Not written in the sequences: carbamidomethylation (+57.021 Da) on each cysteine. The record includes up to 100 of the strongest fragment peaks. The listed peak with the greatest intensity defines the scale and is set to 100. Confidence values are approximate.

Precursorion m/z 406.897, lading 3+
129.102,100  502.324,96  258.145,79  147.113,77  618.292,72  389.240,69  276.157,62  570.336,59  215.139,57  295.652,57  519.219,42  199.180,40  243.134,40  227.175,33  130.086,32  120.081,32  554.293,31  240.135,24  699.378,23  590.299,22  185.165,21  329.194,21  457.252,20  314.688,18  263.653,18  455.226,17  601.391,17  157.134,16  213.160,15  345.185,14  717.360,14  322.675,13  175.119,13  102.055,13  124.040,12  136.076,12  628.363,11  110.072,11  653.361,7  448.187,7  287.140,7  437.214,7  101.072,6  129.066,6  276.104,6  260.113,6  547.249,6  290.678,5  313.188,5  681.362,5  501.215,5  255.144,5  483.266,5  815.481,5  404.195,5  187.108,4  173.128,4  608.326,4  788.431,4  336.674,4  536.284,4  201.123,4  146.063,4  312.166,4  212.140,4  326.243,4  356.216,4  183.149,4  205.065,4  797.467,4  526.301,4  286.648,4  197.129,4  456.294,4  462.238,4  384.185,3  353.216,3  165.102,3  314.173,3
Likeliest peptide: AGM(+15.99)KDVVLLEK
Certainty: high
Runners-up: n/a
Chemical formula: C53H95N13O17S | Share of listed intensity explained: 54% | Cleavages seen: 9 of 10 | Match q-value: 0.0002 | Source protein: Dimethylglycine dehydrogenase, mitochondrial (DMGDH, Q9UI17) | Location: 71-81 | Species: Homo sapiens | Neutral mass: 1217.669 Da | Order taken from the database: A1-G2
Annotated peaks:
  101.07 a2
  102.06 Imm-E
  129.07 b2
  129.10 y1-H2O
  130.09 y1-NH3
  147.11 y1
  258.15 y2-H2O
  260.11 b5^2+
  276.10 b3
  276.16 y2
  314.17 int DVV
  326.24 int VLL
  356.22 int LLE
  389.24 y3
  404.20 b4
  448.19 int GM(+15.99)KD
  455.23 b5-CH4SO
  501.22 b5-H2O
  502.32 y4
  519.22 b5
  554.29 b6-CH4SO
  590.30 a6
  601.39 y5
  618.29 b6
  653.36 b7-CH4SO
  717.36 b7
  797.47 y7-H2O
  815.48 y7

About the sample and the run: Biological source: Homo sapiens. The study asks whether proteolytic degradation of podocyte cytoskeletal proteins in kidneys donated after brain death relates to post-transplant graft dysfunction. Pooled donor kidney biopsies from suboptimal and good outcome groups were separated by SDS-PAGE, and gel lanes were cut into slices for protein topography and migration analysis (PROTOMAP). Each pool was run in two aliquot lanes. Sample details: run type: fraction series; material: kidney cortex biopsy, pooled; fraction: gel slice 08. Proteolysis: trypsin. Measured on Q Exactive HF.